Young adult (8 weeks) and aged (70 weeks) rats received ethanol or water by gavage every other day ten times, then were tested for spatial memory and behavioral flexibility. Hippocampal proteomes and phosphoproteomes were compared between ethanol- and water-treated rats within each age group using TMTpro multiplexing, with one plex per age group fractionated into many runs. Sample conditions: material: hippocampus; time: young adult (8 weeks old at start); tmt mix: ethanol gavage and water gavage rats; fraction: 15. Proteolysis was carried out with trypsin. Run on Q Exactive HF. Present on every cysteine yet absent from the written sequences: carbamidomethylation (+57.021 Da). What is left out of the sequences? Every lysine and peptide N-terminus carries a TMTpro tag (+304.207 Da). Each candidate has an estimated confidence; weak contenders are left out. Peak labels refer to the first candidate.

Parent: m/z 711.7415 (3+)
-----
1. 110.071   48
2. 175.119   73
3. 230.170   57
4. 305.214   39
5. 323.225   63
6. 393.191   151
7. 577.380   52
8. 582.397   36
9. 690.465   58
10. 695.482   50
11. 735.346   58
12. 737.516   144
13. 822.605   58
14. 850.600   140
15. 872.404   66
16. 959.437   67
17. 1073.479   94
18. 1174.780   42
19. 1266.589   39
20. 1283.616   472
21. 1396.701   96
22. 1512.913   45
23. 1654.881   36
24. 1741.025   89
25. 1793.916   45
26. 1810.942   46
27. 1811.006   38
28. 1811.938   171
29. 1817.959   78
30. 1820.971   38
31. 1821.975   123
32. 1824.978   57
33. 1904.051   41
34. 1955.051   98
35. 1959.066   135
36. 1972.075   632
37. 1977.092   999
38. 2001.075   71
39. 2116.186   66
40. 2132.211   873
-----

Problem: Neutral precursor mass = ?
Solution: 2132.203 Da. Working: subtract the proton mass 1.00728 from the m/z, then multiply by 3.

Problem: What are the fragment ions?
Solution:
ion	m/z
y11	1283.62
y3	393.19
b1	737.52
b2	850.60
y12	1396.70
y9	1073.48
b10	1741.03
y1	175.12
y8	959.44
y7	872.40
a2	822.61
y6	735.35
H immonium	110.07
b8	1512.91
b5	1174.78
y11-17	1266.59
tag ion	305.21

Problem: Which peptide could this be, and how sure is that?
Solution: KIPLNSHNLDMSR
Match probability: 99%

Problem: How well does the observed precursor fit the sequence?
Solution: The m/z should be 711.7413 in theory, so the error is +0.2 ppm.

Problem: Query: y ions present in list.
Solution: y1, y3, y6, y7, y8, y9, y11 and y12.

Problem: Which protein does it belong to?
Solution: Ermin (Ermn, Q5RJL0), residues 116 to 128.